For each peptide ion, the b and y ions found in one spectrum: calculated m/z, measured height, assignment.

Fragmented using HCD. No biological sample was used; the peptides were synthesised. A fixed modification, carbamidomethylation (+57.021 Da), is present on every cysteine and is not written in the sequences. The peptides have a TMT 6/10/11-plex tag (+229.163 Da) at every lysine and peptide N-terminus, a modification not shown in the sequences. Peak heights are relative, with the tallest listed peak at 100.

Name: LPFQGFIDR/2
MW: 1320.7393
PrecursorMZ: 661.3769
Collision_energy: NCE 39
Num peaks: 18
175.119 83 y1
290.146 5 y2
343.254 100 b1
368.193 1 y6²⁺
403.230 3 y3
440.307 3 b2
490.253 2 y8²⁺
550.298 5 y4
587.375 10 b3
607.320 10 y5
715.434 7 b4
735.378 6 y6
772.456 17 b5
882.447 6 y7
919.524 9 b6
979.500 72 y8
1032.608 2 b7
1147.635 7 b8

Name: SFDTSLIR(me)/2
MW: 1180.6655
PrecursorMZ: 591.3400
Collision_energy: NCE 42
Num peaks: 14
189.135 100 y1
302.219 5 y2
317.202 19 b1
415.303 3 y3
464.271 9 b2
502.335 4 y4
579.298 41 b3
603.382 38 y5
680.345 17 b4
718.409 5 y6
767.377 47 b5
865.478 4 y7
880.461 15 b6
993.545 3 b7

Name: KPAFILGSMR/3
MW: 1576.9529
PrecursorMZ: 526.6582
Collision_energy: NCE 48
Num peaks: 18
175.119 86 y1
294.218 33 b1²⁺
306.159 10 y2
342.744 5 b2²⁺
378.263 56 b3²⁺
393.191 11 y3
450.213 28 y4
451.797 100 b4²⁺
508.339 47 b5²⁺
563.297 34 y5
564.881 12 b6²⁺
587.428 26 b1
593.392 12 b7²⁺
676.381 16 y6
823.449 15 y7
894.487 16 y8
902.586 11 b4
991.539 65 y9

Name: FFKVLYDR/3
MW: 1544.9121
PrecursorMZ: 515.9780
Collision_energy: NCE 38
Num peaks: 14
175.119 100 y1
290.146 2 y2
377.239 11 b1
441.286 25 b3²⁺
453.209 6 y3
490.820 39 b4²⁺
511.813 5 y6²⁺
524.307 3 b2
547.362 38 b5²⁺
566.293 7 y4
585.348 15 y7²⁺
628.894 11 b6²⁺
665.362 5 y5
686.407 69 b7²⁺

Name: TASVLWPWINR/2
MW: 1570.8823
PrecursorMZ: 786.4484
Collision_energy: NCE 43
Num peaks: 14
175.119 51 y1
289.162 13 y2
331.218 37 b1
402.246 34 y3
489.287 75 b3
588.355 85 b4
685.378 38 y5
701.440 100 b5
871.457 11 y6
887.519 20 b6
984.541 7 y7
1170.642 6 y9
1241.679 11 y10
1397.778 5 b10

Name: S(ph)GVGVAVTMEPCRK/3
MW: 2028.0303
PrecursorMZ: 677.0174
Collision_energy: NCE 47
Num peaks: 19
266.692 6 y2²⁺
376.276 100 y1
395.234 50 y4²⁺
397.169 43 b1
525.275 18 y6²⁺
553.258 19 b3
575.799 6 y7²⁺
610.280 27 b4
625.333 9 y8²⁺
660.852 7 y9²⁺
709.348 32 b5
780.385 23 b6
788.431 4 y12²⁺
789.460 44 y4
879.454 4 b7
918.503 4 y5
1049.543 7 y6
1249.659 5 y8
1320.697 13 y9

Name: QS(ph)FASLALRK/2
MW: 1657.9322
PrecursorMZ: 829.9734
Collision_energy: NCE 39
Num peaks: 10
358.229 79 b1
376.276 100 y1
532.377 9 y2
567.863 8 y8²⁺
645.461 5 y3
716.498 9 y4
829.582 6 y5
916.614 4 y6
987.651 13 y7
1134.720 13 y8

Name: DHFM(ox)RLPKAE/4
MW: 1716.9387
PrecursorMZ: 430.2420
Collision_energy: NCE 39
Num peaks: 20
148.060 28 y1
219.098 11 y2
241.632 27 b2²⁺
311.492 5 b5³⁺
315.166 6 b3²⁺
337.208 3 y4²⁺
345.197 100 b1
349.187 2 b6³⁺
388.684 2 b4²⁺
466.734 4 b5²⁺
471.800 9 y6²⁺
482.256 56 b2
500.623 3 b8³⁺
523.276 1 b6²⁺
545.318 3 y7²⁺
576.355 8 y3
618.852 3 y8²⁺
629.324 3 b3
673.408 17 y4
786.492 4 y5

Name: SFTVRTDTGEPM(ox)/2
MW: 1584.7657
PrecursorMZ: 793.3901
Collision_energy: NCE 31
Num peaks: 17
166.053 13 y1
263.106 85 y2
317.202 13 b1
461.271 2 b6²⁺
464.271 7 b2
518.785 62 b7²⁺
550.218 2 y5
565.318 5 b3
569.309 4 b8²⁺
597.819 7 b9²⁺
662.341 100 b10²⁺
664.387 6 b4
710.867 19 b11²⁺
820.488 1 b5
1036.562 4 b7
1194.632 1 b9
1323.674 11 b10

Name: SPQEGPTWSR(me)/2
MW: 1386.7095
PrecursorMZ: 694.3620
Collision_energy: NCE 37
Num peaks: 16
189.135 46 y1
276.167 7 y2
317.202 100 b1
462.246 4 y3
536.265 3 y9²⁺
542.314 15 b3
660.346 4 y5
671.356 24 b4
717.368 28 y6
728.378 21 b5
825.430 2 b6
846.410 7 y7
926.478 10 b7
974.469 2 y8
1071.522 16 y9
1199.589 2 b9

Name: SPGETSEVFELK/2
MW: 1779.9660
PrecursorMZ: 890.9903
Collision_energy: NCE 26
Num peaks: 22
317.202 100 b1
376.276 37 y1
471.276 3 b3
489.360 36 y2
600.319 21 b4
618.402 13 y3
701.367 10 b5
732.893 64 y11²⁺
765.471 29 y4
788.399 5 b6
864.539 18 y5
917.441 16 b7
993.582 5 y6
1016.510 16 b8
1080.614 10 y7
1163.578 9 b9
1181.661 21 y8
1292.621 30 b10
1310.704 3 y9
1367.726 3 y10
1405.705 19 b11
1464.778 79 y11